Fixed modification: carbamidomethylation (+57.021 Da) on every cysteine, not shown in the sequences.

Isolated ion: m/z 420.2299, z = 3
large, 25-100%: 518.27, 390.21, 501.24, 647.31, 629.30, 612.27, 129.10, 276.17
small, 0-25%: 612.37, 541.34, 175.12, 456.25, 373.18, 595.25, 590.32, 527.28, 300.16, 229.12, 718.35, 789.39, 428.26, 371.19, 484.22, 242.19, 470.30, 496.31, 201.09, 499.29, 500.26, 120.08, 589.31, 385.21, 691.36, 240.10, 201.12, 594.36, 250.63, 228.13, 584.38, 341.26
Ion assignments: y1 = 175.12, y2 = 276.17, y3 = 390.21, y4 = 518.27, y5 = 647.31, y6 = 718.35, y7 = 789.39, b2 = 242.19, b3 = 341.26, b4 = 470.30, b5 = 541.34, b6 = 612.37, y3-NH3 = 373.18, y4-H2O = 500.26, y4-NH3 = 501.24, y4-H2O^2 = 250.63, y5-H2O = 629.30, b6-H2O = 594.36, a6 = 584.38, internal-EA = 201.09, internal-VE-CO = 201.12, internal-VE = 229.12, internal-VEA = 300.16
Proposed peptides:
#1 LKVEAAEQNTR (prob. 0.99)
Modified residues: none; Error: +0.1 ppm; Explained intensity: 72%; Bonds covered: 9 of 10; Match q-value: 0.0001; From protein: Insulin-like growth factor 2 mRNA-binding protein 1 isoform X1 (LOC113494044, A0A7E5VI30); Protein positions: 103-113; Species: Trichoplusia ni; Neutral mass: 1257.668 Da

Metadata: The study's record names Spodoptera frugiperda and Trichoplusia ni. The sample: strain: High Five; material: cells; extract: tryptic peptides, high pH reversed-phase prefractionated; method: MaxQuant Andromeda peak list, HCD FTMS. The protein sample was treated with trypsin for digestion. Charge deconvolution was applied to those fragments whose charge was readable.